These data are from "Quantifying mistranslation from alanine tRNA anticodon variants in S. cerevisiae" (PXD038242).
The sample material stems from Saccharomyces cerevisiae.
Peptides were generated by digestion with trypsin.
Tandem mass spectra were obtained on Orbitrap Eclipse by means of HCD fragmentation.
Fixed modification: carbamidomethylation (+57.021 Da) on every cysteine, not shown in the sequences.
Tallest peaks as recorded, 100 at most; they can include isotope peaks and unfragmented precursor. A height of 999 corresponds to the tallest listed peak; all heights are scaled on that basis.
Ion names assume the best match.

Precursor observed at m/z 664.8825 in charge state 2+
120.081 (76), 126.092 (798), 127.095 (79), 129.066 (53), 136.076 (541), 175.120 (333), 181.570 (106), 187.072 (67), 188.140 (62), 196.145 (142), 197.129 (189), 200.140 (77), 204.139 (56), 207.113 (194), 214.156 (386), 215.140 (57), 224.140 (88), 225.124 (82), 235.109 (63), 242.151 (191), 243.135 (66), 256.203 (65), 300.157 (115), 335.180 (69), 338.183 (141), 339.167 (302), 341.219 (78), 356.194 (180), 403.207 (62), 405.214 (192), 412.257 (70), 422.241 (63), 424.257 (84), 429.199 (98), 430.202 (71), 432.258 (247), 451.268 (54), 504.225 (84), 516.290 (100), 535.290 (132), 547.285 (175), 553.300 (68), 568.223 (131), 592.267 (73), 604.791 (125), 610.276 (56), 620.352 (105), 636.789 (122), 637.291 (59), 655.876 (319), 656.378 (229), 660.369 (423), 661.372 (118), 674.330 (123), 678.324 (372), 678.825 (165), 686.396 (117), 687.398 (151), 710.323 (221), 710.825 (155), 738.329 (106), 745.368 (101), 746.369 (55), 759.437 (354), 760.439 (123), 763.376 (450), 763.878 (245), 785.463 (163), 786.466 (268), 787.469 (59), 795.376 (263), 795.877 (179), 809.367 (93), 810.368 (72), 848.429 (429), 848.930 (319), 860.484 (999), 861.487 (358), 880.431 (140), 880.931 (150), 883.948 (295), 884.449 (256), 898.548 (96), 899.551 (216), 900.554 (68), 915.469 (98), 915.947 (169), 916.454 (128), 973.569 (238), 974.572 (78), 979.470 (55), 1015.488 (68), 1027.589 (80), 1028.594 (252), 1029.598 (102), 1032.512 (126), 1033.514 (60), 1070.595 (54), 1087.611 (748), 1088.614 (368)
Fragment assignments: imm. K(ac)-NH3 (126.092) | imm. K(ac)-NH3 13C (127.095) | y1 (175.120) | a2 (214.156) | b2-H2O (224.140) | b2-NH3 (225.124) | b2 (242.151) | b3-H2O (338.183) | b3-NH3 (339.167) | internal INI (341.219) | b3 (356.194) | y3 (432.258) | b4-H2O (451.268) | y4 (547.285) | b5-NH3 (553.300) | precursor-H2O(2+) (655.876) | precursor-H2O(2+) 13C (656.378) | y5 (660.369) | y5 13C (661.372) | y6 (759.437) | y6 13C (760.439) | y7 (860.484) | y7 13C (861.487) | y8 (973.569) | y8 13C (974.572) | y9-NH3 (1070.595) | y9 (1087.611) | y9 13C (1088.614)
Ranked matches:
* QINITVLDSK[Acetyl]R: 0.99
Modifications: acetylation on K10; Chemical formula: C57H101N17O19; Error: +3.4 ppm; Cleavages seen: 8 of 10; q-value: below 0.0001; Protein: Protein SEY1 (SEY1, Q99287); Residues whose order the peaks leave open: Q1-I2, S9-K10